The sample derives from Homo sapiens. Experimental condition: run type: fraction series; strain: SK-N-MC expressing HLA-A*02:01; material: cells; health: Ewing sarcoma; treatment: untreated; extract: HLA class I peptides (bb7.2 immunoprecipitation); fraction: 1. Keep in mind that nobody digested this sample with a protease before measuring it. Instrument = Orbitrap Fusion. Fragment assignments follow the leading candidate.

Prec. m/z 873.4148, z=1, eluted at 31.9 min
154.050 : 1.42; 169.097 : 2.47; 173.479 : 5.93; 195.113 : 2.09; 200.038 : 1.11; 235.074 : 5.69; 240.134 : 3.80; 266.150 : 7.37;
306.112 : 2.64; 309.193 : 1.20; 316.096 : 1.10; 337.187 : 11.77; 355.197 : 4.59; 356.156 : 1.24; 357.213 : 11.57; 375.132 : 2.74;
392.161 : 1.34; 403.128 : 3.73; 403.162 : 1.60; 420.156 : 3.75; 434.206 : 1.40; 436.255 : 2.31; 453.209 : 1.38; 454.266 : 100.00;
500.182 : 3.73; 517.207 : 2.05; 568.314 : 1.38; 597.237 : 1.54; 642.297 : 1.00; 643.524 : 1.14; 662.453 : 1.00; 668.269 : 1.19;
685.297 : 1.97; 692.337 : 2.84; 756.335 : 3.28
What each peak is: 357.213: y4+ | 454.266: y5+ | 568.314: y6+ | 235.074: b2+ | 306.112: b3+ | 420.156: b4+ | 517.207: b5+ | 685.297: b7+ | 756.335: b8+ | 356.156: b4-CH4SO+ | 403.128: b4-NH3+ | 453.209: b5-CH4SO+ | 500.182: b5-NH3+ | 597.237: b6-NH3+ | 668.269: b7-NH3+ | 692.337: b8-CH4SO+ | 392.161: a4+ | 169.097: internal PA | 195.113: internal PP | 240.134: internal PAA | 266.150: internal PPA | 337.187: internal PPAA
Best hit: SM[Oxidation]ANPPAAV [99%]
Modified residues: oxidation on M2 | Molecular formula: C36H60N10O13S | Calculated mass: 872.4062 Da | Error: +1.5 ppm | Explained intensity: 87% | Bonds covered: 6 of 8 | Organism: Homo sapiens | Measured neutral mass: 872.408 Da